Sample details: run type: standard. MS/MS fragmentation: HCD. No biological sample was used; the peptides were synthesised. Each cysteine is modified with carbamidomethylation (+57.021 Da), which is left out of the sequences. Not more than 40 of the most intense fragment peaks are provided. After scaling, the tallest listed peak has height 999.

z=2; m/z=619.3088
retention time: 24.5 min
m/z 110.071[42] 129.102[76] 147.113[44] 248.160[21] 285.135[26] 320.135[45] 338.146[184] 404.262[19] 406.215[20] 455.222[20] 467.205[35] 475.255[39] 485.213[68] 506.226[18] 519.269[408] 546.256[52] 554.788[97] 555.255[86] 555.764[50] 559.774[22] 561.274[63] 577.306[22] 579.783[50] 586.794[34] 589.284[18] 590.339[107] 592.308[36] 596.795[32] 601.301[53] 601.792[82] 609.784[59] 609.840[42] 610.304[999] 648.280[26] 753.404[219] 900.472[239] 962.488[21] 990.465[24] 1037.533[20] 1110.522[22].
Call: EAHFYWRTK
Match confidence: 99%
Theoretical neutral mass: 1236.6040 Da
Error: -0.8 ppm
Backbone bonds with an ion: 8 of 8
Order not fixed by the main ion series: none
Annotated peaks: 110.071 (immonium H) | 129.102 (y1-H2O+) | 147.113 (y1+) | 248.160 (y2+) | 285.135 (int. HF) | 320.135 (b3-H2O+) | 338.146 (b3+) | 404.262 (y3+) | 467.205 (b4-H2O+) | 485.213 (b4+) | 519.269 (y7++) | 546.256 (b8++) | 554.788 (y8++) | 590.339 (y4+) | 610.304 (parent-H2O++) | 648.280 (b5+) | 753.404 (y5+) | 900.472 (y6+) | 990.465 (b7+) | 1037.533 (y7+)